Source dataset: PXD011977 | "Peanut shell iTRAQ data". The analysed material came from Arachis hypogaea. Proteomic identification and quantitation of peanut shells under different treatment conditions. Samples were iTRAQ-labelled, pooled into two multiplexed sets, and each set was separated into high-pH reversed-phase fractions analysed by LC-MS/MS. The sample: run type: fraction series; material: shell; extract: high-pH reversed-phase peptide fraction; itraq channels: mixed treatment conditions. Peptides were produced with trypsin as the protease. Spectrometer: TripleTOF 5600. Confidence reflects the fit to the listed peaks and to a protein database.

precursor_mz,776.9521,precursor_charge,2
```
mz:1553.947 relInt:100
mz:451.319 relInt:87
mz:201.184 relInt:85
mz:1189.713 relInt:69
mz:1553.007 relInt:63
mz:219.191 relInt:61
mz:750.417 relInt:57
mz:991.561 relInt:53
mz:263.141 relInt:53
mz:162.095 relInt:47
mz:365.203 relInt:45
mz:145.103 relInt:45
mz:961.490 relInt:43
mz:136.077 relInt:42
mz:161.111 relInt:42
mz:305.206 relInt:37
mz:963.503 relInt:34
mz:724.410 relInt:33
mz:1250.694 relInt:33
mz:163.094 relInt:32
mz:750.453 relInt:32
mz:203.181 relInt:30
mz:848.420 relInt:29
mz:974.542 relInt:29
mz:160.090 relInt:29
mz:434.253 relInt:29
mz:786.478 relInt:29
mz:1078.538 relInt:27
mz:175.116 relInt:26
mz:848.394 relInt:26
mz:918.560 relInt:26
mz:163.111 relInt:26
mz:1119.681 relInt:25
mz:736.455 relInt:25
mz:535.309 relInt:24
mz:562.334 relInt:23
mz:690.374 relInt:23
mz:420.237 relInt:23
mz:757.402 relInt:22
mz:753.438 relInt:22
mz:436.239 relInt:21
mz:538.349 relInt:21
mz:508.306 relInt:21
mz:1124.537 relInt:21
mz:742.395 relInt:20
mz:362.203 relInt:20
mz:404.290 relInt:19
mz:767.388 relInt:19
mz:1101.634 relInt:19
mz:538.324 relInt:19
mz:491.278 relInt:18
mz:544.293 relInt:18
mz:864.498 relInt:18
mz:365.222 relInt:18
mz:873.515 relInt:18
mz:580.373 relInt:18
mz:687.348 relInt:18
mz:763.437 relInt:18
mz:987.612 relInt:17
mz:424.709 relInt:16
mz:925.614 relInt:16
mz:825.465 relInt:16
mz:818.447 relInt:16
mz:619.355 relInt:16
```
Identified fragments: immonium Y = 136.077, b(2) = 263.141, b(3) = 362.203, y(1) = 451.319, y(2) = 538.349, b(5) = 562.334, b(6) = 690.374, y(4) = 750.417, y(6)-NH3 = 974.542, y(6) = 991.561
Likeliest peptide: VYVTVQLPDSK[iTRAQ8plex]
Match probability: 99%
Chemical formula: C64[13C]7H117N16[15N]O21
Bond coverage: 7 of 10
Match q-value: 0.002
Neutral mass: 1551.890 Da